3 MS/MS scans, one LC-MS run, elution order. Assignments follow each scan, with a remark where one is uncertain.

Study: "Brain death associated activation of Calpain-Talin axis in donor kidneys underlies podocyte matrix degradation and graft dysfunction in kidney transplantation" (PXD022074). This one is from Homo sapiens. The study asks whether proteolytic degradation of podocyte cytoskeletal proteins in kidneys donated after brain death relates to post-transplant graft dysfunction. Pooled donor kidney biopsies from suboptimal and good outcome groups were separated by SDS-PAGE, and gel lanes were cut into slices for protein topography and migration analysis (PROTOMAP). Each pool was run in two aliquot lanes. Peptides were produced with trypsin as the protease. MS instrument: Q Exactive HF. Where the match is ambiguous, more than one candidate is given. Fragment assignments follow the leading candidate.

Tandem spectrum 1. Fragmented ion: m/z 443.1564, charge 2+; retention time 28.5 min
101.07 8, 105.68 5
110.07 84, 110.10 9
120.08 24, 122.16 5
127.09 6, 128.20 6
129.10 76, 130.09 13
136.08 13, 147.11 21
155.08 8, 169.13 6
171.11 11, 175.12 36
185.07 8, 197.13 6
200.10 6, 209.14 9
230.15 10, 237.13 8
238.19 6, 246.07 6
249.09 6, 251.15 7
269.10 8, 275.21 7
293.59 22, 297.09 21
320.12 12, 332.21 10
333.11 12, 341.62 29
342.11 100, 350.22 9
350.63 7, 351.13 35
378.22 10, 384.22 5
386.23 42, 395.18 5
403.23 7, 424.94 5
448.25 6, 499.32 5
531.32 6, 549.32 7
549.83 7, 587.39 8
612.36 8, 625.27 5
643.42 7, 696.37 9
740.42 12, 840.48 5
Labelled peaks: none
Call: no reliable match

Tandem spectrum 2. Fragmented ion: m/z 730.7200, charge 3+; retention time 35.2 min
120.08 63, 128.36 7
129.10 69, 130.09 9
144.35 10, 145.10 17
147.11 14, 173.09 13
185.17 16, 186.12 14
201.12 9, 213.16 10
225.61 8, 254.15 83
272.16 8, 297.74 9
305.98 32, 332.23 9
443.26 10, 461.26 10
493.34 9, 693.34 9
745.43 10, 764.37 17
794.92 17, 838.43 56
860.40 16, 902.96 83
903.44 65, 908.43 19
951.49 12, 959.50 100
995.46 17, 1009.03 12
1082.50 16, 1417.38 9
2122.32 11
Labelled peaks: none
Call: unidentified

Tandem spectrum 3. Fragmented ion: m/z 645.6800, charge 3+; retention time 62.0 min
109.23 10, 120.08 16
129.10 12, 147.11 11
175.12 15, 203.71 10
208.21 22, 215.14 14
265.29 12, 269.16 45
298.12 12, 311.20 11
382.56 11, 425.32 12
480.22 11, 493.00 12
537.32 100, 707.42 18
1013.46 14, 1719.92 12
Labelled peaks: none
Call: none found